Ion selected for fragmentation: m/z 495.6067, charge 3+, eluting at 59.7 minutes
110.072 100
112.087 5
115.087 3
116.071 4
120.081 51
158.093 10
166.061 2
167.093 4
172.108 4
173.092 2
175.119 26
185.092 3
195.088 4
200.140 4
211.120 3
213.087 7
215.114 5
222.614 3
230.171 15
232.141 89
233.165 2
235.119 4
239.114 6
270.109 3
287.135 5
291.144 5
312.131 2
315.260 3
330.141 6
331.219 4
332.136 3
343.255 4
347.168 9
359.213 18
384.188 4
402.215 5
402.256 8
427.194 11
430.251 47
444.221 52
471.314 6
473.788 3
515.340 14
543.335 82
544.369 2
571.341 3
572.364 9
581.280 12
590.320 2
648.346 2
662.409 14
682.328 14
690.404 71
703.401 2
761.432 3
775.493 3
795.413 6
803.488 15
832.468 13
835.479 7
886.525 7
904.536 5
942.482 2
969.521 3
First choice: (+229.16)-EALFITHPDGR
Confidence: 0.99
Next best: nothing close
Matched intensity: 87%; Neutral mass: 1483.798 Da; Residues the ladder does not order: none
Annotation:
Imm-H	110.072
y2	232.141
b3	543.335
b4	690.404
y4	444.221
Imm-F	120.081
b2	430.251
y1	175.119
b1	359.213
tag ion	230.171
b5	803.488
y6	682.328
a4	662.409
a3	515.340
y5	581.280
y4-NH3	427.194
y1-NH3	158.093
y3	347.168
a2	402.256
b6-H2O	886.525
internal PD	213.087
y3-NH3	330.141
internal TH	239.114
y7	795.413
Imm-R-NH3	112.087
y2-NH3	215.114
b6	904.536
y5++	291.144
a1	331.219
internal HP	235.119
a5	775.493
internal PDG	270.109
internal PD-CO	185.092
internal TH-CO	211.120
y4++	222.614
y8	942.482

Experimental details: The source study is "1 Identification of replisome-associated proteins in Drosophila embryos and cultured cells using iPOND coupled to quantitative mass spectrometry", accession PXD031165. Sample origin: Drosophila melanogaster. EdU pulse (about 10 min) or thymidine chase (30 min), formaldehyde fixation, click biotinylation, streptavidin capture; trypsin digestion, TMT10plex labelling, MudPIT LC-MS/MS on Exploris 480 (embryos) or Q Exactive HF (S2 cells), Proteome Discoverer search results. Sample details: extract: iPOND streptavidin pull-down of EdU-labelled nascent chromatin; multiplexed conditions: EdU pulse and thymidine chase replicates. Digestion of the proteins employed trypsin. Fragmentation was carried out by HCD.